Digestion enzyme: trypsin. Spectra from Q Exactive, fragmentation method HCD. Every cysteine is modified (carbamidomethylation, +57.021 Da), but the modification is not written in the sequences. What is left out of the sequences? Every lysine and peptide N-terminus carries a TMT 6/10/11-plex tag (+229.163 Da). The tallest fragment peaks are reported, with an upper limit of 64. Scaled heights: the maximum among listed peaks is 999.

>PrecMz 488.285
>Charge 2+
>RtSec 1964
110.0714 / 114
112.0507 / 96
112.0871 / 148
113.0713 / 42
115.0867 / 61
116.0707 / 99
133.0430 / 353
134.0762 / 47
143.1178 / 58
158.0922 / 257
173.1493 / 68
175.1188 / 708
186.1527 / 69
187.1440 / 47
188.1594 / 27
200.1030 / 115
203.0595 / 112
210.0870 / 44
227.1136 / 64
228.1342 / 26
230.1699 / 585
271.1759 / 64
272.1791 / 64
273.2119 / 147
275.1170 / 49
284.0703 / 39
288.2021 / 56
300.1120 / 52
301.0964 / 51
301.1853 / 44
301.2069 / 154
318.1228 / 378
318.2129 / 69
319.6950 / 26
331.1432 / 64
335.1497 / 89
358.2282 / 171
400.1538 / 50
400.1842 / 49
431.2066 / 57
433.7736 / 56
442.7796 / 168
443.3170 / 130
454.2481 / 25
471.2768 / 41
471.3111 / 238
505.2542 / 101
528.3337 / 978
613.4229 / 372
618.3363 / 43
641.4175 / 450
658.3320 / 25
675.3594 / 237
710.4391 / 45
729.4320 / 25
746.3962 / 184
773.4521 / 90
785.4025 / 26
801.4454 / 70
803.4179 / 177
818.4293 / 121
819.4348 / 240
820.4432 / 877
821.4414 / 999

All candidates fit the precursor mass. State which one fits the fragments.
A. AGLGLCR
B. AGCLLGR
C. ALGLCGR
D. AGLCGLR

AGLGLCR, candidate A. Matching b and y ions: 11 for A, 6 for B, 6 for C and 9 for D.

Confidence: confident
Interpreted peaks: 175.12 [y(1)], 335.15 [y(2)], 505.25 [y(4)], 618.34 [y(5)], 675.36 [y(6)], 301.21 [b(1)], 358.23 [b(2)], 471.31 [b(3)], 528.33 [b(4)], 641.42 [b(5)], 801.45 [b(6)], 158.09 [y(1)-NH3], 318.12 [y(2)-NH3], 431.21 [y(3)-NH3], 658.33 [y(6)-NH3], 273.21 [a(1)], 443.32 [a(3)], 613.42 [a(5)], 773.45 [a(6)], 228.13 [internal GLG], 331.14 [internal GLC], 112.09 [R-NH3 immonium], 133.04 [C(cam) immonium], 230.17 [intact tag]